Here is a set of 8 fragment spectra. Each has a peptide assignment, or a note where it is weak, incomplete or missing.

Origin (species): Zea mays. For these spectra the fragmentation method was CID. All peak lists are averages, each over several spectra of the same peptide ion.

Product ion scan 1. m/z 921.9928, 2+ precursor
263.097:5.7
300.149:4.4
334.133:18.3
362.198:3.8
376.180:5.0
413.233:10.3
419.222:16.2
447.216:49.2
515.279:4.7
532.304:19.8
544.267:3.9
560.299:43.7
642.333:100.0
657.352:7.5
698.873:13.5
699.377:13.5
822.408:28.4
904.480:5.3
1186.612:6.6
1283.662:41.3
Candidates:
  FDAILPPGQGAIMAVGASK, probability 90%
Annotated peaks:
263.097  b2
300.149  DAI internal
334.133  b3
362.198  y4
413.233  DAIL internal
419.222  a4
447.216  b4
515.279  y6-NH3
532.304  y6
560.299  b5
642.333  y14^2+
657.352  b6
698.873  y15^2+
699.377  y15^2+ iso1
904.480  y10
1186.612  y13
1283.662  y14

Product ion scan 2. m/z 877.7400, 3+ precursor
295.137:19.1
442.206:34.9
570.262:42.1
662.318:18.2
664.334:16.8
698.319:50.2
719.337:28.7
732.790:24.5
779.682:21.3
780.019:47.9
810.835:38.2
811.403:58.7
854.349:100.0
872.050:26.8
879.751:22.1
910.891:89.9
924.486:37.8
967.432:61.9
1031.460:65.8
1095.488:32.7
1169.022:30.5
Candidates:
  FFFQQLISGVSYC[Carbamidomethyl]HSMQVC[Carbamidomethyl]HR, probability 90%
Annotated peaks:
295.137  b2
442.206  b3
570.262  b4
698.319  b5
732.790  y11^2+
779.682  y19^3+
780.019  y19^3+ iso1
810.835  y13^2+
811.403  b6
854.349  y14^2+
872.050  prec-NH3^3+
910.891  y15^2+
924.486  b7
967.432  y16^2+
1031.460  y17^2+
1095.488  y18^2+
1169.022  y19^2+

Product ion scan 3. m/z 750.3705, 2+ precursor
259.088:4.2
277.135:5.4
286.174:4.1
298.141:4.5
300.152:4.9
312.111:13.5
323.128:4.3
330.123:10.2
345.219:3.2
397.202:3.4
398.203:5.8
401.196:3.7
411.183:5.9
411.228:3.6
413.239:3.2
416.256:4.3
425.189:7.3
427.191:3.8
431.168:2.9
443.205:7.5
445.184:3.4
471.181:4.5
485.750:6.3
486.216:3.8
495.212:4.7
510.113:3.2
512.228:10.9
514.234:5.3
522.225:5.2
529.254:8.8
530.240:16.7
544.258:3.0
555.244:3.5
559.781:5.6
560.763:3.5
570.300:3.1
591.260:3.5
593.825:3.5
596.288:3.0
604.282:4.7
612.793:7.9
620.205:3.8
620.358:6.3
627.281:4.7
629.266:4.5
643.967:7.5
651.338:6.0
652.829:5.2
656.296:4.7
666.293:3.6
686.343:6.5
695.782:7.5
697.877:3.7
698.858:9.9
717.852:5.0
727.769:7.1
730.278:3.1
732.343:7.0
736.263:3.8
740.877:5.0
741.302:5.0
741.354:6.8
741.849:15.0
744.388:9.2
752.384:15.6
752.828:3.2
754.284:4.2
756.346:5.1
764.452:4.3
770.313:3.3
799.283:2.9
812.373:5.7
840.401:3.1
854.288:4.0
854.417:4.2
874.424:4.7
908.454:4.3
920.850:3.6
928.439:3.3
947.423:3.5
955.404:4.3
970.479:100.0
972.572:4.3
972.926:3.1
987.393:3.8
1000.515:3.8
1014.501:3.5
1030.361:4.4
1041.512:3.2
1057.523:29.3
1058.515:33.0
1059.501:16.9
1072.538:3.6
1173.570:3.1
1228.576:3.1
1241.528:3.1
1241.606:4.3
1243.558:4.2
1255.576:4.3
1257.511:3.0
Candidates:
  EEALSPEAQEAVAR, probability 99%
Annotated peaks:
259.088  b2
300.152  EAV internal
312.111  b3-H2O
330.123  b3
345.219  y3
401.196  EALS internal
416.256  y4
425.189  b4-H2O
443.205  b4
485.750  y9^2+
512.228  b5-H2O
529.254  y10^2+
530.240  b5
612.793  y12-NH3^2+
627.281  b6
741.354  prec-H2O^2+
741.849  prec-NH3^2+
744.388  y7
756.346  b7
955.404  b9
970.479  y9
1057.523  y10
1058.515  y10 iso1
1059.501  y10 iso2
1241.606  y12

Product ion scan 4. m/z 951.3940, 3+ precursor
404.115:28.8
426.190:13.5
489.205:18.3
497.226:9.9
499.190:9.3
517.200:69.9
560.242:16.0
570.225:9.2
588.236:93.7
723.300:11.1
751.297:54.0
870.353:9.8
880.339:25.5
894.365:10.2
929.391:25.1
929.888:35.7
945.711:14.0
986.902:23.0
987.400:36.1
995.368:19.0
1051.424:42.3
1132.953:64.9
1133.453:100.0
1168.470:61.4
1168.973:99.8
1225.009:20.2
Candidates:
  GDAC[Carbamidomethyl]LAYEDPSAAHSAGGFYNNYDMR, probability 60%
Annotated peaks:
404.115  b4
489.205  a5
499.190  b5-H2O
517.200  b5
560.242  a6
570.225  b6-H2O
588.236  b6
723.300  a7
751.297  b7
870.353  y23^3+
880.339  b8
929.391  y17^2+
929.888  y17^2+ iso1
945.711  prec-NH3^3+
986.902  y18^2+
987.400  y18^2+ iso1
995.368  b9
1051.424  y19^2+
1132.953  y20^2+
1133.453  y20^2+ iso1
1168.470  y21^2+
1168.973  y21^2+ iso1
1225.009  y22^2+

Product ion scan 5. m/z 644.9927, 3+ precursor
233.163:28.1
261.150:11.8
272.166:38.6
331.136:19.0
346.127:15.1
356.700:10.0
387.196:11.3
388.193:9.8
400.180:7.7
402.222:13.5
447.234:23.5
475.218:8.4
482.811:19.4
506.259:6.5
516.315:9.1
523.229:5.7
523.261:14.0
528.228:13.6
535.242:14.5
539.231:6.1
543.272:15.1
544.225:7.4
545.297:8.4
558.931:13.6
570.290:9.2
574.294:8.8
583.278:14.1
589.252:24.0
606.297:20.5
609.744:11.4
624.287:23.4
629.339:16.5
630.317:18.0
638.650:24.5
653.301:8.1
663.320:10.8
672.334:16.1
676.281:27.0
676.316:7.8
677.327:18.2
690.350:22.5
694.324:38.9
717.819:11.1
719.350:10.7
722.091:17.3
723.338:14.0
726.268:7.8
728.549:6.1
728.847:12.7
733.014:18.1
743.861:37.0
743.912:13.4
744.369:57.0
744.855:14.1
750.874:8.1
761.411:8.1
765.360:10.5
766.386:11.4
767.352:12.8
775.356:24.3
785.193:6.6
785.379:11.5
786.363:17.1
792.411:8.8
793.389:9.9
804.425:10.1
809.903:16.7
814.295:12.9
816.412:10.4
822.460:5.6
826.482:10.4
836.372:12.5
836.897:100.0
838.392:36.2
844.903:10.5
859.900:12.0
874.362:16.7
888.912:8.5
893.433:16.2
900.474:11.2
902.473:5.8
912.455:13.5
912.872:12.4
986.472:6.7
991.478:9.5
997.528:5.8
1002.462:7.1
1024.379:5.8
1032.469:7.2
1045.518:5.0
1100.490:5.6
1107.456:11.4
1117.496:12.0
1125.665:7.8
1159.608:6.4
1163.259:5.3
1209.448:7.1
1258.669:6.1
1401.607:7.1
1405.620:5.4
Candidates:
  FLWVMRPDIVSSDDPR, probability 99%
Annotated peaks:
233.163  a2
261.150  b2
272.166  y2
387.196  y3
447.234  b3
523.261  b8^2+
589.252  y5
629.339  b10^2+
676.281  y6
677.327  b5
694.324  y12^2+
743.861  y13^2+
744.369  y13^2+ iso1
765.360  b13-NH3^2+
775.356  y7
816.412  b6-NH3
836.897  y14^2+
893.433  y15^2+
912.455  b7-H2O
1045.518  b8
1100.490  y10

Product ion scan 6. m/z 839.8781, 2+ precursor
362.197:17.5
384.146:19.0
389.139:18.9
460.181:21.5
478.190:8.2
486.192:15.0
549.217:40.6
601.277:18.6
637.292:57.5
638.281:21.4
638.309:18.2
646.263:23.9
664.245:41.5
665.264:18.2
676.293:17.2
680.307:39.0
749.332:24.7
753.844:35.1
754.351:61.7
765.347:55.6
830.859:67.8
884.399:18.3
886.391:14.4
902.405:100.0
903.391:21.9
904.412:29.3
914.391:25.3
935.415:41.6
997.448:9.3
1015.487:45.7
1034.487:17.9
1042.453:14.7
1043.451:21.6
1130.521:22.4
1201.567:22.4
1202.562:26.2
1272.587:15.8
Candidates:
  GDFSAADIHQGSMSQK, probability 99%
Annotated peaks:
362.197  y3
389.139  b4-H2O
460.181  b5-H2O
478.190  b5
549.217  b6
601.277  y11^2+
637.292  y6
664.245  b7
680.307  y13^2+
753.844  y14^2+
754.351  y14^2+ iso1
765.347  y7
830.859  prec-H2O^2+
884.399  y8-H2O
886.391  a9
902.405  y8
914.391  b9
1015.487  y9
1042.453  b10
1130.521  y10
1201.567  y11
1202.562  y11 iso1
1272.587  y12

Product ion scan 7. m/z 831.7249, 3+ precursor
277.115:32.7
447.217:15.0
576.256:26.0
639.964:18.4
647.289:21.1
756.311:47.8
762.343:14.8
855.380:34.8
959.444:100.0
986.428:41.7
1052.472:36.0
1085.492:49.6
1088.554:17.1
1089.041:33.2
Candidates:
  EFLGEPDLASYSVVMVDEAHER, probability 90%
Annotated peaks:
277.115  b2
447.217  b4
576.256  b5
647.289  PDLASY internal
756.311  y6
855.380  y7
959.444  y17^2+
986.428  y8
1052.472  y19^2+
1085.492  y9

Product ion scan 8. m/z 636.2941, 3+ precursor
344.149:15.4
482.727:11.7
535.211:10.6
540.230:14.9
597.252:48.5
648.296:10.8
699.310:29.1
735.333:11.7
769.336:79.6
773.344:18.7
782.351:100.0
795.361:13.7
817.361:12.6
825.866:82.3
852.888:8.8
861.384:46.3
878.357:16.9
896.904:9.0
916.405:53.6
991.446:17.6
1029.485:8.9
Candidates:
  GGAASPADHNIFATGSYDR, probability 99%
Annotated peaks:
344.149  b5
535.211  PADHN internal
540.230  y4
597.252  y5
648.296  PADHNI internal
769.336  y7
773.344  y14-H2O^2+
782.351  y14^2+
817.361  y15-NH3^2+
825.866  y15^2+
861.384  y16^2+
878.357  b10
896.904  y17^2+
916.405  y8
991.446  b11
1029.485  y9